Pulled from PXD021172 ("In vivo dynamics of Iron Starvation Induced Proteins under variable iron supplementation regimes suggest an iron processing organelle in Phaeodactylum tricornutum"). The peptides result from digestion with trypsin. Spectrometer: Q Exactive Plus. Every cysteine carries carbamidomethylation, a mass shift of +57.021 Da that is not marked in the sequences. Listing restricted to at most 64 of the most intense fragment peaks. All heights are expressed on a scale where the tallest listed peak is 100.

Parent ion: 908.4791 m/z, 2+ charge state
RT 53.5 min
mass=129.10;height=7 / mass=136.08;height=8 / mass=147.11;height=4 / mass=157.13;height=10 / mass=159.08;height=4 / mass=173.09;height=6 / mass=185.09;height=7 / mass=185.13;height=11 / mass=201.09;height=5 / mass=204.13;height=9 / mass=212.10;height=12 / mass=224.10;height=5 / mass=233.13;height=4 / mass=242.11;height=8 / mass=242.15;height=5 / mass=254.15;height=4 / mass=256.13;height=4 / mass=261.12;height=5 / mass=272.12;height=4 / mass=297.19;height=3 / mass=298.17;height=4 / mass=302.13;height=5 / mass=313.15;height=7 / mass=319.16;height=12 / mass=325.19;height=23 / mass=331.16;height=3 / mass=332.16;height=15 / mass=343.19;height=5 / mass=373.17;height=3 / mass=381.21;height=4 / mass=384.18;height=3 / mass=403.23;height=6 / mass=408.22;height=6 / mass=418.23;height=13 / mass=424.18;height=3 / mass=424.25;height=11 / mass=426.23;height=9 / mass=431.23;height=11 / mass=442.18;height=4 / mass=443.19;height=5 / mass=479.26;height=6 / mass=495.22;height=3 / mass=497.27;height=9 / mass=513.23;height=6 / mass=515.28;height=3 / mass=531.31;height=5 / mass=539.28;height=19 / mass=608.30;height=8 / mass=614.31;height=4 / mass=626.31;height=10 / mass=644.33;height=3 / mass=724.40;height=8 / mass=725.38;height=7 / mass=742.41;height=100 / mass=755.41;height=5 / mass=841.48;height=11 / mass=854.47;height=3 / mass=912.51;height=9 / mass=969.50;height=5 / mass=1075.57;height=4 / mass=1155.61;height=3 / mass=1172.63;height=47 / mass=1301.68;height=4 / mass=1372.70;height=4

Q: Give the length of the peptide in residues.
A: 18 residues long.

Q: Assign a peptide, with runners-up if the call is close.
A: ALGTTAEPYAVPNIVDGK (99%)

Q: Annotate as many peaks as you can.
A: y(1) = 147.11; y(2) = 204.13; y(3) = 319.16; y(4) = 418.23; y(5) = 531.31; y(7) = 742.41; y(8) = 841.48; y(9) = 912.51; y(10) = 1075.57; y(11) = 1172.63; y(12) = 1301.68; y(13) = 1372.70; b(2) = 185.13; b(3) = 242.15; b(4) = 343.19; b(6) = 515.28; b(7) = 644.33; y(1)-H2O = 129.10; y(3)-NH3 = 302.13; y(7)-H2O = 724.40; y(7)-NH3 = 725.38; b(4)-H2O = 325.19; b(5)-H2O = 426.23; b(6)-H2O = 497.27; b(7)-H2O = 626.31; a(2) = 157.13; internal GT = 159.08; internal TA = 173.09; internal AE = 201.09; internal PN = 212.10; internal PY-CO = 233.13; internal PY = 261.12; internal VDG = 272.12; internal GTTA = 331.16; internal PYA = 332.16; internal VPNI = 424.25; internal PYAV = 431.23; internal PNIVD = 539.28; immonium Y = 136.08

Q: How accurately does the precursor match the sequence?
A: Against the calculated m/z of 908.4780, the error is +1.2 ppm.

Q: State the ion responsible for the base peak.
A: The peak at m/z 742.41 belongs to y(7), i.e. the last 7 residues (PNIVDGK), charge 1+.